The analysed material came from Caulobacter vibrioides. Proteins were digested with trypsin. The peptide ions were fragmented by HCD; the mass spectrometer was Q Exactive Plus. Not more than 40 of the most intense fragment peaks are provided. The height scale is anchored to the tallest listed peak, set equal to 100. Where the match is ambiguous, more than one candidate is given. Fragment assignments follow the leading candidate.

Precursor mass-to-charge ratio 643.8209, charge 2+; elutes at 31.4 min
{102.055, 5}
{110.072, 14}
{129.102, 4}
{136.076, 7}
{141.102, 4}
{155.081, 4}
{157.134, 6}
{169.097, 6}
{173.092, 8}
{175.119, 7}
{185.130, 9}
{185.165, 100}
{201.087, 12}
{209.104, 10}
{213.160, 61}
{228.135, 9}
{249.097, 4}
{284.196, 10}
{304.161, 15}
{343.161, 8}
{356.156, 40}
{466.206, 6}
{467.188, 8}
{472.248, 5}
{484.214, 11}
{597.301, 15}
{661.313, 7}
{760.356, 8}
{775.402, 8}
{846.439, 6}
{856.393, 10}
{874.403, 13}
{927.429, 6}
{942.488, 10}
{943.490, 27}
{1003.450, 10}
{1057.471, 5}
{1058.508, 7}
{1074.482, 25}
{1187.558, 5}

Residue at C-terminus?
E, glutamate.

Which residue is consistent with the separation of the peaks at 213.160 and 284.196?
It works out to 71.036, which fits alanine (A) (residue mass 71.037).

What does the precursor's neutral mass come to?
The m/z less the proton mass (1.00728), all multiplied by 2, is 1285.627 Da.

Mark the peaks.
y3 356.16, y4 484.21, y5 597.30, y6 760.36, y7 874.40, y8 1003.45, y9 1074.48, y10 1187.56, b2 213.16, b3 284.20, y2-H2O 201.09, y4-H2O 466.21, y4-NH3 467.19, y7-H2O 856.39, a2 185.17, int(LA-CO) 157.13, int(LA) 185.13, int(HA) 209.10, E immonium 102.06, H immonium 110.07, Y immonium 136.08

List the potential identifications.
VLAENYLQHAE
Estimated probability: 99%